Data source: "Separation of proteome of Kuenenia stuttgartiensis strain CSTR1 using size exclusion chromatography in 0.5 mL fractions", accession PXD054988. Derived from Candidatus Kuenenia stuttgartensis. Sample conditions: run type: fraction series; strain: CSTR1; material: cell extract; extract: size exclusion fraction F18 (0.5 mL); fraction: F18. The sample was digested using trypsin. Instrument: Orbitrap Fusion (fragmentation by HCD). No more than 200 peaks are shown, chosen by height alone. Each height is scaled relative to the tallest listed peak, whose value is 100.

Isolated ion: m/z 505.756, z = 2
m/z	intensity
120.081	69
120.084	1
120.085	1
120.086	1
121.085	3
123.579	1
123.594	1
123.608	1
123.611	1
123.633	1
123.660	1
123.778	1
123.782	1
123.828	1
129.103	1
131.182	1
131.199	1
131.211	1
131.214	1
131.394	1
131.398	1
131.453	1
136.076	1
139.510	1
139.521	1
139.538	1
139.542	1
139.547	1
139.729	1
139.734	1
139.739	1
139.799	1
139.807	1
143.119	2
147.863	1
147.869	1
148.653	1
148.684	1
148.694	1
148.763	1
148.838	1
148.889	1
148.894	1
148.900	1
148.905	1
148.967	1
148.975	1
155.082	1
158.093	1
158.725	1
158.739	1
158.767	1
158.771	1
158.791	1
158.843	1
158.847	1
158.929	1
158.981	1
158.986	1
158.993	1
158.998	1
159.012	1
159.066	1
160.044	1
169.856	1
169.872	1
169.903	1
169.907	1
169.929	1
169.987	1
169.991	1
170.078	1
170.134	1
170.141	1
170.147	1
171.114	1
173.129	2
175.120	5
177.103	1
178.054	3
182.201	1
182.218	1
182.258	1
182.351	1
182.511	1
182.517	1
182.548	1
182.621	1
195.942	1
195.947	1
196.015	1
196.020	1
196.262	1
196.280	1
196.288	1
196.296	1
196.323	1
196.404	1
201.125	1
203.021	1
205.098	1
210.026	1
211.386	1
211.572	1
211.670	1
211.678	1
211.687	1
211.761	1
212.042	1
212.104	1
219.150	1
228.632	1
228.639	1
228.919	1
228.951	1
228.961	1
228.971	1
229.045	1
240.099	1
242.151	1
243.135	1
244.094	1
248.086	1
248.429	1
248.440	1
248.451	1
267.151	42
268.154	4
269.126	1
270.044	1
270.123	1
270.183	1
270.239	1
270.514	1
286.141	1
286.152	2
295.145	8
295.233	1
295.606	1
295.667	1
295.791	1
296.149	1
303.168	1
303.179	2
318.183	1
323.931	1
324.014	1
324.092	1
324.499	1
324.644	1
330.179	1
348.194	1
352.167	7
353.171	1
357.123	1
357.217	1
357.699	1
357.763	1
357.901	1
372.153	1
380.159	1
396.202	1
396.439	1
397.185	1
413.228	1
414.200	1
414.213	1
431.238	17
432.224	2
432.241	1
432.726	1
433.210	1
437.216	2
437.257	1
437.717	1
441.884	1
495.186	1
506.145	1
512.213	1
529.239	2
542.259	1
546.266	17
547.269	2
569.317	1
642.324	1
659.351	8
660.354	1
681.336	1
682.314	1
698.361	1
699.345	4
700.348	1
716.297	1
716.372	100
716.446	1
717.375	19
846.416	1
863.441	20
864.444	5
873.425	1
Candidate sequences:
* FFGLDQQR | 0.99
PTMs: none | Molecular formula: C46H67N13O13 | Intensity explained: 82% | Taxon: Kuenenia stuttgartiensis | Neutral mass: 1009.497 Da
Peaks accounted for:
  120.081 imm. F
  143.119 internal GL-CO
  158.093 y1-NH3
  171.114 internal GL
  175.120 y1
  177.103 internal FG-CO
  205.098 internal FG
  244.094 internal DQ
  267.151 a2
  268.154 a2 13C
  286.141 internal GLD
  286.152 y2-NH3
  295.145 b2
  303.179 y2
  318.183 internal FGL
  330.179 y5++
  352.167 b3
  353.171 b3 13C
  372.153 internal DQQ
  413.228 y3-H2O
  414.200 internal GLDQ
  414.213 y3-NH3
  431.238 y3
  432.224 y7++
  432.241 y3 13C
  432.726 y7++ 13C
  433.210 internal FGLD
  529.239 y4-NH3
  546.266 y4
  547.269 y4 13C
  642.324 y5-NH3
  659.351 y5
  660.354 y5 13C
  698.361 y6-H2O
  699.345 y6-NH3
  700.348 y6-NH3 13C
  716.372 y6
  717.375 y6 13C
  846.416 y7-NH3
  863.441 y7
  864.444 y7 13C